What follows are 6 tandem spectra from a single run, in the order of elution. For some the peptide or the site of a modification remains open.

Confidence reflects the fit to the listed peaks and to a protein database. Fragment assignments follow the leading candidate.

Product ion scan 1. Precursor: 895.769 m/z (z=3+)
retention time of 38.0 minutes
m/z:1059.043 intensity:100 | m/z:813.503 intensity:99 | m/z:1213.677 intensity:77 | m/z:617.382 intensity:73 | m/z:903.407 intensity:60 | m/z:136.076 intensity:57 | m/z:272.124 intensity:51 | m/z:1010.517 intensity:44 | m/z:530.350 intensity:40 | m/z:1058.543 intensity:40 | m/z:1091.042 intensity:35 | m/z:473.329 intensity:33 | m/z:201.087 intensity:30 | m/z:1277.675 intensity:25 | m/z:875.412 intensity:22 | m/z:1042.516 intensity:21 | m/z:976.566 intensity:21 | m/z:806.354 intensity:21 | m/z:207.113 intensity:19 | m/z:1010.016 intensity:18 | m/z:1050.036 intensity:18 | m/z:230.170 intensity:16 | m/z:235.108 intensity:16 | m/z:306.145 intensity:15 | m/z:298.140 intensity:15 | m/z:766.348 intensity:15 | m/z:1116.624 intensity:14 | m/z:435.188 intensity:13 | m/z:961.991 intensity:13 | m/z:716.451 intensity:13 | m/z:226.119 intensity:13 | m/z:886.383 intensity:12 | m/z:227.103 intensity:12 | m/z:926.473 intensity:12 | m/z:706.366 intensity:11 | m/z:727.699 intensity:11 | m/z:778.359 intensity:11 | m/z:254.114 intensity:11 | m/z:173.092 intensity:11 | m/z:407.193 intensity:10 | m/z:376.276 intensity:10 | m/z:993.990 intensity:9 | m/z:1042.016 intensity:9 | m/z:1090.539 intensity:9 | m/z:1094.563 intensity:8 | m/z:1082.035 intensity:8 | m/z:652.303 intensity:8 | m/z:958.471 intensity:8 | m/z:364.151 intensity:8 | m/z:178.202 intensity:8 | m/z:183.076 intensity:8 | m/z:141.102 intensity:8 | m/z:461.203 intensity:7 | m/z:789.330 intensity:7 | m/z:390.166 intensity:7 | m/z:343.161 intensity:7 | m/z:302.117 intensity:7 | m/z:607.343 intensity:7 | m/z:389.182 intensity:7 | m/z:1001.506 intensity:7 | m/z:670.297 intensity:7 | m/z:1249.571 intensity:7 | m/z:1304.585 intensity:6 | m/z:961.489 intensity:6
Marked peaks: y1 +K[TMT6plex] at 376.276, y2 +P at 473.329, y3 +G at 530.350, y4 +S at 617.382, y5 +V at 716.451, y6 +P at 813.503, y7 +Y at 976.566, y10 +PGM[Oxidation] at 1277.675, y18^2+ at 1042.016, y19^2+ +P at 1090.539, b2 +EA at 201.087, b3 +A at 272.124, b4 +Y at 435.188, y9-64 at 1116.624, y10-64 at 1213.677, y18-64^2+ at 1010.016, y19-64^2+ at 1058.543, y19-17^2+ at 1082.035, b2-18 at 183.076, b3-18 at 254.114, a2 at 173.092, a4 at 407.193, int. PGM[Oxidation] at 302.117, int. AAY at 306.145, imm. Y at 136.076, intact tag at 230.170, y18^2+ M+1 at 1042.516
Peptide matches:
1. EAAYAPPASGNQNHPGM[Oxidation]YPVSGPK[TMT6plex]	75%
2. EAAYAPPASGNQNHP[Oxidation]GMYPVSGPK[TMT6plex]	25%
Same sequence; the site is what is uncertain.

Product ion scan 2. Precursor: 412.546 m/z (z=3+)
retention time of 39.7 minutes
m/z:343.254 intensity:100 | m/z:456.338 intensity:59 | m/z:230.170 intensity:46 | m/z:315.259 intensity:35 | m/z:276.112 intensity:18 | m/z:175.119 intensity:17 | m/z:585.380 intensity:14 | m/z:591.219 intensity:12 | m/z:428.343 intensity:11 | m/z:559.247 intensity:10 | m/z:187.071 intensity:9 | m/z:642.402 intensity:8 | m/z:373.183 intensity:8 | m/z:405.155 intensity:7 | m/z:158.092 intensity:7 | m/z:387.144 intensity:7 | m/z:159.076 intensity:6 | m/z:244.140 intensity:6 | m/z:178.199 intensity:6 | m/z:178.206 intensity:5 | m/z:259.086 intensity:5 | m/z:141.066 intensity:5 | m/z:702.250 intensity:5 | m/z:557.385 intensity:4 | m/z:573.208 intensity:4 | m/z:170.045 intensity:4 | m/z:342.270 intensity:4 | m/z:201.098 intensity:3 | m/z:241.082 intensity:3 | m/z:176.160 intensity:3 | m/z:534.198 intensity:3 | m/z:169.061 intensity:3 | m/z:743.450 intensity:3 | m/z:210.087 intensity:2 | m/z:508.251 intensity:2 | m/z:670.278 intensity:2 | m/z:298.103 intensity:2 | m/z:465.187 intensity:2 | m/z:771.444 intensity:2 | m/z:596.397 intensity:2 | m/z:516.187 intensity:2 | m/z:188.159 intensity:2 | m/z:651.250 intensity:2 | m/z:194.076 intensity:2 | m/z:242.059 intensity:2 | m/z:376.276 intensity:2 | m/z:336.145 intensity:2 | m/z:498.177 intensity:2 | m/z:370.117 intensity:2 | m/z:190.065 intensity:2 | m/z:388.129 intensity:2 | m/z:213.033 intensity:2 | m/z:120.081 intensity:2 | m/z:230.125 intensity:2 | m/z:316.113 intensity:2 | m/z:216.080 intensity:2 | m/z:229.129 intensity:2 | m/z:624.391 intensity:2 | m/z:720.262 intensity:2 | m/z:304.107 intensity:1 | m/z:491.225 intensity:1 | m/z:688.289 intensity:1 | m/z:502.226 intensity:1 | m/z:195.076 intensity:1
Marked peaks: y1 +R at 175.119, b1 +[TMT6plex]-L at 343.254, b2 +L at 456.338, b3 +E at 585.380, b4 +G at 642.402, b5 +E at 771.444, y1-17 at 158.092, b4-18 at 624.391, a1 at 315.259, a2 at 428.343, a3 at 557.385, a5 at 743.450, int. EG-28 at 159.076, int. EG-18 at 169.061, int. EG at 187.071, int. EGE-18 at 298.103, int. EGE at 316.113, intact tag at 230.170
Peptide matches:
1. [TMT6plex]-LLEGEEC[Carbamidomethyl]R via the M+1 peak	90%
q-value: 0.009

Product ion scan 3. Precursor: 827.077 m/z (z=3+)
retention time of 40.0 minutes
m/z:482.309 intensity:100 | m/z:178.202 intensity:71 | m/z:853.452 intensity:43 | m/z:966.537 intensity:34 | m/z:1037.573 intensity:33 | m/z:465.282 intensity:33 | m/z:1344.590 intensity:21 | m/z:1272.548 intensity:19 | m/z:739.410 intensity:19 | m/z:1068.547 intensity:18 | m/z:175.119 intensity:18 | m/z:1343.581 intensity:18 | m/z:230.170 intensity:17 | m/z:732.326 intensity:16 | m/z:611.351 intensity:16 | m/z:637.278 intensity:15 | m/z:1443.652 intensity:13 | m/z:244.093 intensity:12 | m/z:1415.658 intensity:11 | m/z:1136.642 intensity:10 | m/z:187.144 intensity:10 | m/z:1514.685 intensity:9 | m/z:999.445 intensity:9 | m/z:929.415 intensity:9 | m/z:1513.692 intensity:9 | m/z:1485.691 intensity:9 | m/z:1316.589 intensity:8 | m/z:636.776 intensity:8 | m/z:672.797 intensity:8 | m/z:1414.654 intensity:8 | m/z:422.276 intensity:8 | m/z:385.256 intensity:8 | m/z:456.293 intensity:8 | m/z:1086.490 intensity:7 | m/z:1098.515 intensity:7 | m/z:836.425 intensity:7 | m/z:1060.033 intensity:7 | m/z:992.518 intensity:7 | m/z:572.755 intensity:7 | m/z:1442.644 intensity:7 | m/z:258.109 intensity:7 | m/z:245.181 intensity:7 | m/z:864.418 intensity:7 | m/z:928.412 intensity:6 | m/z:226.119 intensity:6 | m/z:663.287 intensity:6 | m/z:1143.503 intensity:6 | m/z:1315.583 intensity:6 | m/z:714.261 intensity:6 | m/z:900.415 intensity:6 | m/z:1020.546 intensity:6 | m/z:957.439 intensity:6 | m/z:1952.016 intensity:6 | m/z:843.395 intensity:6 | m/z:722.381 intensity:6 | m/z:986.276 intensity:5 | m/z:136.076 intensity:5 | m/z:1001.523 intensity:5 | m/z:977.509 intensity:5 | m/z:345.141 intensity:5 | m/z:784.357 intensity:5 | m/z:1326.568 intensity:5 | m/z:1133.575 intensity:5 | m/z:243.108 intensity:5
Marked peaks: y1 +R at 175.119, y3 +PI at 385.256, y4 +P at 482.309, y5 +E at 611.351, y6 +Q at 739.410, y7 +N at 853.452, y8 +L at 966.537, y9 +A at 1037.573, y10 +V at 1136.642, b3 +AGD at 244.093, b4 +T at 345.141, b8 at 732.326, b10 +PQ at 957.439, b11 +E at 1086.490, b12 +G at 1143.503, b13 +E at 1272.548, b13^2+ at 636.776, b14 +A at 1343.581, b15 +V at 1442.644, b16 +A at 1513.692, y4-17 at 465.282, y6-17 at 722.381, y7-17 at 836.425, y9-17 at 1020.546, b14-18^2+ at 663.287, a14 at 1315.583, a15 at 1414.654, a16 at 1485.691, int. PQ at 226.119, int. NQ at 243.108, int. QE at 258.109, a14 M+1 at 1316.589, b14 M+1 at 1344.590, a15 M+1 at 1415.658, b16 M+1 at 1514.685
Peptide matches:
1. AGDTGSSRPQEGEAVALNQEPPIR	99%
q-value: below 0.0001

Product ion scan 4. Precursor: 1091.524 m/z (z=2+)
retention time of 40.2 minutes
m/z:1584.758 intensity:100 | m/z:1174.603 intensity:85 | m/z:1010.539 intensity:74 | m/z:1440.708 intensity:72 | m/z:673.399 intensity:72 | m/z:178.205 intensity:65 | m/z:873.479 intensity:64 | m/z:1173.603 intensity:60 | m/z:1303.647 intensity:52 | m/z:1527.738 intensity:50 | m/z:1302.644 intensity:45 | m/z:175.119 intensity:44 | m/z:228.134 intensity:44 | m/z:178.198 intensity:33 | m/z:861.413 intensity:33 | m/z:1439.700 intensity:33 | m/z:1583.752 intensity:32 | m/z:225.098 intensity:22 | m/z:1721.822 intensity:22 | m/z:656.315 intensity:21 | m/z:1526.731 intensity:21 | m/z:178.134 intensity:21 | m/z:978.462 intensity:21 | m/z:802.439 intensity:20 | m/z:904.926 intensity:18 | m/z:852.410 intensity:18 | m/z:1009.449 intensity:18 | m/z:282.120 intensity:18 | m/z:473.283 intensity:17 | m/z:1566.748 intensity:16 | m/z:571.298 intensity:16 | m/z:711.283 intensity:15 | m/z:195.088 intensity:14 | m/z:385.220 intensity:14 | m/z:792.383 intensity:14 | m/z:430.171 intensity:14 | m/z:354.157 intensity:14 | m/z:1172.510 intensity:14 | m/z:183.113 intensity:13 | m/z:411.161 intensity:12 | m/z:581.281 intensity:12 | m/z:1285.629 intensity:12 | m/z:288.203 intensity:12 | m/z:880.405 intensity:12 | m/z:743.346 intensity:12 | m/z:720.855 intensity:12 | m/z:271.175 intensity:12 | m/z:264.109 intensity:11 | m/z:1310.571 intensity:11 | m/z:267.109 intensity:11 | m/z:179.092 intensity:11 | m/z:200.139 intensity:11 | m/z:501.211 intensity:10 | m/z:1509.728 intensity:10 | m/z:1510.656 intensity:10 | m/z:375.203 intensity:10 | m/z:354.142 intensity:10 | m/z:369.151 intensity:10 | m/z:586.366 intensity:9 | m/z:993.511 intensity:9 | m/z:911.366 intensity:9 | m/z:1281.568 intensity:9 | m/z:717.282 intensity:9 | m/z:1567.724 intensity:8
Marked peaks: y1 +R at 175.119, y2 +I at 288.203, y4 +AN at 473.283, y5 +I at 586.366, y6 +S at 673.399, y7 +E at 802.439, y8 +A at 873.479, y9 +H at 1010.539, y10 +Y at 1173.603, y11 +E at 1302.644, y12 +H at 1439.700, y13 +S at 1526.731, y14 +G at 1583.752, y14^2+ at 792.383, b2 +LN at 228.134, b3 +F at 375.203, b6 +SHG at 656.315, b7 +S at 743.346, b8 +H at 880.405, b9 +E at 1009.449, b10 +Y at 1172.510, y2-17 at 271.175, y3-17 at 385.220, y9-17 at 993.511, b5-18 at 581.281, a2 at 200.139, a8 at 852.410, int. HG at 195.088, int. SH at 225.098, int. SHG-18 at 264.109, int. HE at 267.109, int. SHG at 282.120, int. SHE at 354.142, int. SHGS at 369.151, int. GSHE at 411.161, int. HEY at 430.171, int. EYHA at 501.211, y10 M+1 at 1174.603, y11 M+1 at 1303.647
Peptide matches:
1. LNFSHGSHEYHAESIANIR	99%
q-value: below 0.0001

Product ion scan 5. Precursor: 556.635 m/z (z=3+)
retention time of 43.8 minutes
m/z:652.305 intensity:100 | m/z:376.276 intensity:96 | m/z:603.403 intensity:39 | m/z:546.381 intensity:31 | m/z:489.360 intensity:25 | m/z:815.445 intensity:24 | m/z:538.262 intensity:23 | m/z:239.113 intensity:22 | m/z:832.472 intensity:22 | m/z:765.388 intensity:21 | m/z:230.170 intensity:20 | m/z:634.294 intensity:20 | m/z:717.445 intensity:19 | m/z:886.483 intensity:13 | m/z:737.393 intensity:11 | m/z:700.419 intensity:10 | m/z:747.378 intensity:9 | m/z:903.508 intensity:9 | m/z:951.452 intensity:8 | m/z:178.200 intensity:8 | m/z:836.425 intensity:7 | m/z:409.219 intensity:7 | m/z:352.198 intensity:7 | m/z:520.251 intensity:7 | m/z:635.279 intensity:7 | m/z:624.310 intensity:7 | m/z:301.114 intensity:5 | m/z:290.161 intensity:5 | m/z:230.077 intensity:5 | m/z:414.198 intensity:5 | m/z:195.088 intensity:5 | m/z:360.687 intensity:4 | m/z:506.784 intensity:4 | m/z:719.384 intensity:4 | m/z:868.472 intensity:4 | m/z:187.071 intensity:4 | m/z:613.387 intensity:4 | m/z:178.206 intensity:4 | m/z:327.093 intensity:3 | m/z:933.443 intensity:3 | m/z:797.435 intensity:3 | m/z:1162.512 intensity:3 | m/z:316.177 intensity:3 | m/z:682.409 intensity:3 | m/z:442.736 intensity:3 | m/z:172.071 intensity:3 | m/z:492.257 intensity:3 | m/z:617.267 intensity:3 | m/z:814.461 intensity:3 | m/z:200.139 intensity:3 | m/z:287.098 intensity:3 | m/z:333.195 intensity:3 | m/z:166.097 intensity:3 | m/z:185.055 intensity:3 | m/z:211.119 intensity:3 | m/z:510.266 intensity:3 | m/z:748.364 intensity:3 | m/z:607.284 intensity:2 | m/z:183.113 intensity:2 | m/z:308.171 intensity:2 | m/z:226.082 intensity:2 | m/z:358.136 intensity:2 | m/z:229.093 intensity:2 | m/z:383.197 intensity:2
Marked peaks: y1 +K[TMT6plex] at 376.276, y2 +L at 489.360, y3 +G at 546.381, y4 +G at 603.403, y5 +N at 717.445, y6 +D at 832.472, y7 +A at 903.508, b2 +HT at 239.113, b3 +L at 352.198, b4 +G at 409.219, b5 +E at 538.262, b6 +N at 652.305, b7 +I at 765.388, b7^2+ at 383.197, b8 +A at 836.425, b9 +D at 951.452, y5-17 at 700.419, y6-18 at 814.461, y6-17 at 815.445, y7-17 at 886.483, b5-18 at 520.251, b6-18 at 634.294, b6-17 at 635.279, b7-18 at 747.378, b7-17 at 748.364, b9-18 at 933.443, b12-17 at 1162.512, a2 at 211.119, a5 at 510.266, a6 at 624.310, a7 at 737.393, int. NG at 172.071, int. GE at 187.071, int. NGG at 229.093, int. DN at 230.077, int. DNG at 287.098, int. GEN at 301.114, int. ADNG at 358.136, int. LGEN at 414.198, intact tag at 230.170
Peptide matches:
1. HTLGENIADNGGLK[TMT6plex]	99%
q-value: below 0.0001

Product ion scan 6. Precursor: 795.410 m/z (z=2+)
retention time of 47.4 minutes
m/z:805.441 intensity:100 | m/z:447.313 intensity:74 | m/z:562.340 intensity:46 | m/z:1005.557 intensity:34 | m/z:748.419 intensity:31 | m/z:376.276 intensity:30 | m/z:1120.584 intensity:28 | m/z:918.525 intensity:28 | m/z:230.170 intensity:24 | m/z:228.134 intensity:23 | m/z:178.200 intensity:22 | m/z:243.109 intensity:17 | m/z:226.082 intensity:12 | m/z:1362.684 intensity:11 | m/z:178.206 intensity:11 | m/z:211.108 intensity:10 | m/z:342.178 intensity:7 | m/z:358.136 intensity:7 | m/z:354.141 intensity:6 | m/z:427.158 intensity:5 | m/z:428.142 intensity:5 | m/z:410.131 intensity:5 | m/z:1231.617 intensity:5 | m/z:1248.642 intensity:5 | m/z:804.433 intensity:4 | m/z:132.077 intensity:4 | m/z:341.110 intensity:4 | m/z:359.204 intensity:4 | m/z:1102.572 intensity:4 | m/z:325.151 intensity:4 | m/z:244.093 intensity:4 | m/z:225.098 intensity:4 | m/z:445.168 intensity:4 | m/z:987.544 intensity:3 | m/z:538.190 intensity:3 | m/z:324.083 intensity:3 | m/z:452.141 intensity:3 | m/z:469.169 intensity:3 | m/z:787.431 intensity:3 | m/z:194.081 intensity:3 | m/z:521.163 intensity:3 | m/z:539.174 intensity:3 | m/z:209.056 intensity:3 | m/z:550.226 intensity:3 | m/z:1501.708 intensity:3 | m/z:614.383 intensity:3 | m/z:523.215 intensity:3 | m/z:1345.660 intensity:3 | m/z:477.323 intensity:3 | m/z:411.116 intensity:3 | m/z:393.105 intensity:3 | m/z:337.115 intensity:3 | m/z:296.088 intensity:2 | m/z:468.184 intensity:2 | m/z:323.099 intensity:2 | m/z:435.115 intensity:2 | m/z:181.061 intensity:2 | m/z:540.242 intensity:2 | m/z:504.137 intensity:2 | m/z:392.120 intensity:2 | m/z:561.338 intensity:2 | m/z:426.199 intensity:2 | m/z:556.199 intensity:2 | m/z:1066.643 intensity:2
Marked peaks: y1 +K[TMT6plex] at 376.276, y2 +A at 447.313, y3 +D at 562.340, y4 +W at 748.419, y5 +G at 805.441, y6 +L at 918.525, y7 +S at 1005.557, y8 +D at 1120.584, y9 +Q at 1248.642, y10 +N at 1362.684, b2 +VQ at 228.134, b3 +N at 342.178, y5-18 at 787.431, y7-18 at 987.544, y8-18 at 1102.572, y9-17 at 1231.617, y10-17 at 1345.660, b2-17 at 211.108, b3-17 at 325.151, int. QN at 243.109, int. QD at 244.093, int. NQD at 358.136, int. NQDS at 445.168, intact tag at 230.170
Peptide matches:
1. VQNQDSLGWDAK[TMT6plex]	99%
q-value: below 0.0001

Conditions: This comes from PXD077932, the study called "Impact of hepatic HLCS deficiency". Derived from Mus musculus. Recorded for this sample: run type: fraction series; material: liver; genotype: Hlcs floxed; time: 24 h fasted; tmt mix: eGFP-injected control and iCre-injected Hlcs liver knockout; fraction: 23. The sample was digested using trypsin. Spectra were acquired by HCD fragmentation; the instrument was Orbitrap Fusion Lumos.